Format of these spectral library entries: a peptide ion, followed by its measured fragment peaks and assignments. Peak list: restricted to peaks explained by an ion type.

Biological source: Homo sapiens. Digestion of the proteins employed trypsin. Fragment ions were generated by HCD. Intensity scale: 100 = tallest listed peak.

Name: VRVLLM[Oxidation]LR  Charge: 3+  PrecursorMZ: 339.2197
175.119 15 y1
186.124 7 y3-CH4SO++
218.123 2 y3++
234.668 7 b4++
239.150 8 b2-NH3
242.666 2 y4-CH4SO++
256.177 13 b2
274.665 7 y4++
288.203 47 y2
291.210 2 b5++
317.887 95 p-CH4SO+++
327.250 8 a3
355.245 34 b3
364.726 1 b6++
371.240 41 y3-CH4SO
426.792 8 y7-CH4SO++
435.238 83 y3
440.335 12 a4
451.302 1 b4-NH3
458.792 23 y7++
468.330 100 b4
484.324 17 y4-CH4SO
548.323 29 y4
553.419 2 a5
581.414 34 b5
661.405 2 y5
728.448 1 b6
Chance of being right: 0.99